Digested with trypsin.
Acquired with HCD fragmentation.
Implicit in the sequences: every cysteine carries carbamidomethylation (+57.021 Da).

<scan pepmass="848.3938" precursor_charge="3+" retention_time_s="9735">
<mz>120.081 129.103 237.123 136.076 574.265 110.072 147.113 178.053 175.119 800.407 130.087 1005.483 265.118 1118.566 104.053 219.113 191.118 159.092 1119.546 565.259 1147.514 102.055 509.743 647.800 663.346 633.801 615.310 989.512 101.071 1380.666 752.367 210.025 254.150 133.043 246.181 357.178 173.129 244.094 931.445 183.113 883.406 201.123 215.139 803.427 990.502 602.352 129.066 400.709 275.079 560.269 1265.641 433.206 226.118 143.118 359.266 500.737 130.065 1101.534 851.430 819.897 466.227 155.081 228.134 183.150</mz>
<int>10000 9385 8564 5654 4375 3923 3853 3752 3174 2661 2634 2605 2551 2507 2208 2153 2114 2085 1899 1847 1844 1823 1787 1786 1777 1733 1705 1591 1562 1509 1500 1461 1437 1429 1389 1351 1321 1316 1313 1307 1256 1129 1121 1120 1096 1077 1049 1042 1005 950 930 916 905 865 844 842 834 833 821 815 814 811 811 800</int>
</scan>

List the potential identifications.
TYLERHMSEFMECNLNELVK
Confidence: 99%

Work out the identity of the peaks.
102.055,Imm-E
104.053,Imm-M
110.072,Imm-H
120.081,Imm-F
129.103,y1-H2O
130.087,y1-NH3
133.043,Imm-C(cam)
136.076,Imm-Y
147.113,y1
228.134,internal NL
237.123,a2
244.094,internal NE
246.181,y2
265.118,b2
275.079,internal CN
357.178,internal LNE
359.266,y3
400.709,b6^2
466.227,b7^2
500.737,b8-H2O^2
509.743,b8^2
565.259,b9-H2O^2
574.265,b9^2
602.352,y5
647.800,b10^2
663.346,b5
800.407,b6
931.445,b7
989.512,y8
1101.534,y9-NH3
1147.514,b9

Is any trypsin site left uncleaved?
The chain stayed uncut after R5, which makes 1.

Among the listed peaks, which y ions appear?
y1, y2, y3, y5 and y8.

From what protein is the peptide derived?
Proteasome subunit alpha type-1 (PSMA1, P25786), residues 170 to 189.

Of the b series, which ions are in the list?
b2, b5, b6, b7, b8, b9 and b10.